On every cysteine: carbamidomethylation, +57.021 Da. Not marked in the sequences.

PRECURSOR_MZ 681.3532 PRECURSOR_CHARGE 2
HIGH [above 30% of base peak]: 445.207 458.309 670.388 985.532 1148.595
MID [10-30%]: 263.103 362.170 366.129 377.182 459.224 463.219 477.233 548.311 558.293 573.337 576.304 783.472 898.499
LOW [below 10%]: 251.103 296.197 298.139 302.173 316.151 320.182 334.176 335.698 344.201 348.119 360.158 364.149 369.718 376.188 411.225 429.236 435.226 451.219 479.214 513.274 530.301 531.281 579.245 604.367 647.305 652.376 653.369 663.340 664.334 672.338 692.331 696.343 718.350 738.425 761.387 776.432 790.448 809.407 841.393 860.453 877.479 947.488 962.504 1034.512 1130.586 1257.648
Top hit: NVYSDLPN(deam)GIIR (firm, 99%)
Modified residues: deamidation on N8
Molecular formula: C60H96N16O20
Matched intensity: 56%
Backbone bonds with an ion: 7 of 11
From protein: Protein-export membrane protein SecF (secF, Q1D3B7)
Position in protein: 119-130
Species: Myxococcus xanthus
Observed mass: 1360.692 Da
Annotation:
458.309  y4
573.337  y5
670.388  y6
335.698  y6++
783.472  y7
898.499  y8
985.532  y9
1148.595  y10
377.182  b3
579.245  b5
692.331  b6
653.369  y6-NH3
1130.586  y10-H2O
360.158  b3-NH3
664.334  a6
251.103  int YS
298.139  int SDL-H2O
316.151  int SDL
348.119  int YSD-H2O
366.129  int YSD
479.214  int YSDL

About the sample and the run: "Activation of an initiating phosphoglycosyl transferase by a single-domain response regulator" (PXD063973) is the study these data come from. Taxon: Myxococcus xanthus DK 1622. The sample: strain: DK1622 background; material: cells. Digestion protease: trypsin. These are HCD spectra acquired on Orbitrap Exploris 480.